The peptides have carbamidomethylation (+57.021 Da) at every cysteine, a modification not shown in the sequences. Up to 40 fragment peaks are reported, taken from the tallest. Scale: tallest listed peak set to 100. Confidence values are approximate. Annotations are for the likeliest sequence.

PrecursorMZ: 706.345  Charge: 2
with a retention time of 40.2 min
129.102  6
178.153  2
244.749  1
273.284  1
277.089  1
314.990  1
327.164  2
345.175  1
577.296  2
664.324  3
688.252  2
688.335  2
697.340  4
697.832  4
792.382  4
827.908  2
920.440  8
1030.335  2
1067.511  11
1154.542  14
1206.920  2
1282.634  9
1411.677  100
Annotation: 577.296: y5, 664.324: y6 +S, 792.382: y7 +Q, 920.440: y8 +Q, 1067.511: y9 +F, 1154.542: y10 +S, 1282.634: y11 +K, 345.175: b3 +[Acetyl]-SKS, 327.164: b3-H2O, 697.340: parent-H2O++, 697.832: parent-NH3++, 1411.677: parent
Leading candidate: [Acetyl]-SKSFQQSSLSRD (prob. 99%)
Mods: acetylation on the N-terminus
Share of listed intensity explained: 89%
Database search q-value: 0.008
Protein match: Matrin-3 (MATR3, P43243)
Protein positions: 2-13
Observed mass: 1410.675 Da

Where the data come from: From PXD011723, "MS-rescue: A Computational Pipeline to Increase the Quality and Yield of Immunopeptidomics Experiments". The sample was taken from Homo sapiens. Experimental condition: strain: Jurkat; material: cells; health: T-cell acute lymphoblastic leukemia; treatment: lysis with sodium deoxycholate; dose: 0.25% (w/v); extract: HLA class I immunoprecipitation (W6/32); fraction: pooled even fractions. Protease digestion: not performed. Spectrometer: Orbitrap Fusion Lumos.